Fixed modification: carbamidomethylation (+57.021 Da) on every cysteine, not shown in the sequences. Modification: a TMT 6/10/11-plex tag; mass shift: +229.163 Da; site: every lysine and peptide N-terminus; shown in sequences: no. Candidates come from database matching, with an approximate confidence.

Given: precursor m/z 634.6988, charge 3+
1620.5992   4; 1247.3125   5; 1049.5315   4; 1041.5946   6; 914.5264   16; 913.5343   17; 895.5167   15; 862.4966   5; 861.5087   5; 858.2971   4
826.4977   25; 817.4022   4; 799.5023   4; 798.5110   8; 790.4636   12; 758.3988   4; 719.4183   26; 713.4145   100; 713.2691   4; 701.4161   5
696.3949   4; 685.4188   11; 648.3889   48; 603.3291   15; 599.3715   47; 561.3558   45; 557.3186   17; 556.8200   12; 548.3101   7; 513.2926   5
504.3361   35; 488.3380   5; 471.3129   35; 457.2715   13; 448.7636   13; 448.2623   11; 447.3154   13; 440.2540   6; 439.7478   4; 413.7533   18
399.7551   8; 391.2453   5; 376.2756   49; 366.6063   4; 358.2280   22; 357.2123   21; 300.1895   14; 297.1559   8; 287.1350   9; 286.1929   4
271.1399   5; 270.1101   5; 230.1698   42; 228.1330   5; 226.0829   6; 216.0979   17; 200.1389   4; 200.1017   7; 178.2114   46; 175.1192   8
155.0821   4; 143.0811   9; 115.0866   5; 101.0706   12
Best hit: QLQNISQAAASGGAK [0.99]
Monoisotopic mass: 1901.0736 Da
Mass error: +0.5 ppm
Matched intensity: 66%
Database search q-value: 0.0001
Species: Mus musculus
Precursor neutral mass: 1901.075 Da
Fragment annotation: 101.0706 -> Imm-Q, 115.0866 -> internal-AA-CO, 143.0811 -> internal-AA, 200.1017 -> internal-QA, 200.1389 -> internal-NI-CO, 216.0979 -> internal-SQ, 228.1330 -> internal-NI, 230.1698 -> cleaved tag, 271.1399 -> internal-QAA, 287.1350 -> internal-SQA, 358.2280 -> b1, 376.2756 -> y1, 447.3154 -> y2, 471.3129 -> b2, 504.3361 -> y3, 561.3558 -> y4, 599.3715 -> b3, 648.3889 -> y5, 685.4188 -> a4, 696.3949 -> b4-NH3, 701.4161 -> y6-H2O, 713.4145 -> b4, 719.4183 -> y6, 790.4636 -> y7, 826.4977 -> b5, 861.5087 -> y8, 895.5167 -> b6-H2O, 913.5343 -> b6, 1041.5946 -> b7

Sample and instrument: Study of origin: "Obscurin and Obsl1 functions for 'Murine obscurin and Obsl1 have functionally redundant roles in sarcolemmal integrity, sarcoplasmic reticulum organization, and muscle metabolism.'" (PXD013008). Sample source (organism): Mus musculus. Conditions of this sample: run type: fraction series; material: tibialis anterior muscle. The peptides result from digestion with trypsin. Instrument: LTQ Orbitrap Elite (fragmentation by HCD).